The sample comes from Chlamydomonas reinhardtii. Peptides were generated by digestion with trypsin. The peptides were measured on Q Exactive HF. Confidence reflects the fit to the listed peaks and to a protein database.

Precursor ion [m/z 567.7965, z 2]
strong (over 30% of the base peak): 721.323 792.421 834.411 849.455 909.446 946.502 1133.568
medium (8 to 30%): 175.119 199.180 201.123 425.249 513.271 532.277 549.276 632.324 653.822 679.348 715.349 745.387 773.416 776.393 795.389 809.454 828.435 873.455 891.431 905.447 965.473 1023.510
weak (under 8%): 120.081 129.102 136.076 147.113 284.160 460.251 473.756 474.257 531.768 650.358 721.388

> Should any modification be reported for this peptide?
None.

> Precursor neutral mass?
That works out to 1133.578 Da: (m/z − 1.00728) × 2.

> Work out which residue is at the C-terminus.
R = arginine.

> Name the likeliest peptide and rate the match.
- TSPGLFNSVGR | very high, 99%

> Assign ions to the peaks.
120.08 -> immonium F, 175.12 -> y1, 473.76 -> y9^2, 532.28 -> y5, 679.35 -> y6, 792.42 -> y7, 849.46 -> y8, 946.50 -> y9

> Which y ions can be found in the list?
y1, y5, y6, y7, y8 and y9.

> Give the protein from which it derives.
Uncharacterized protein (CHLRE_09g396363v5, A8J0E8), residues 30 to 40.

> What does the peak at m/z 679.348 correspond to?
What appears at m/z 679.348 is y6, namely the last 6 residues (FNSVGR), charge 1+.